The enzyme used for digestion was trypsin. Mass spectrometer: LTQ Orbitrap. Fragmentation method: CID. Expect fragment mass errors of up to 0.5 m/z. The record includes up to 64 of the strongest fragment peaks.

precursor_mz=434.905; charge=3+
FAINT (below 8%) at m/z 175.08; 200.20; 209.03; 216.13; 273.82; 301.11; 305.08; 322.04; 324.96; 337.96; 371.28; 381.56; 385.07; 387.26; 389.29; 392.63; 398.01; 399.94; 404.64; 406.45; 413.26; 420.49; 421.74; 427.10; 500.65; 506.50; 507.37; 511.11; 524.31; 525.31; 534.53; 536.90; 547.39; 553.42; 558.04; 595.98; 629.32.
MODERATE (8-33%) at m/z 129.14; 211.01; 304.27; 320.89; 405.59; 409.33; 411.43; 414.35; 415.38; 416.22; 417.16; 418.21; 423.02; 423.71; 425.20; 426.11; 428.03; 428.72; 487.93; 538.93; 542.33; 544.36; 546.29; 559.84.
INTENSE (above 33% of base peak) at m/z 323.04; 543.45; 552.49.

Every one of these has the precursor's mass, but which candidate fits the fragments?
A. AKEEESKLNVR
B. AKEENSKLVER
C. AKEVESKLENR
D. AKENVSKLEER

D

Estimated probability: 99%
Peak annotations:
- y1, 175.08
- b2, 200.20
- y2, 304.27
- y10³⁺, 411.43
- y3-NH3, 416.22
- b4-H2O, 425.20
- y8²⁺, 487.93
- b5, 542.33
- y9-H2O²⁺, 543.45
- y4, 546.29
- y4+i, 547.39
- y9²⁺, 552.49
- b6, 629.32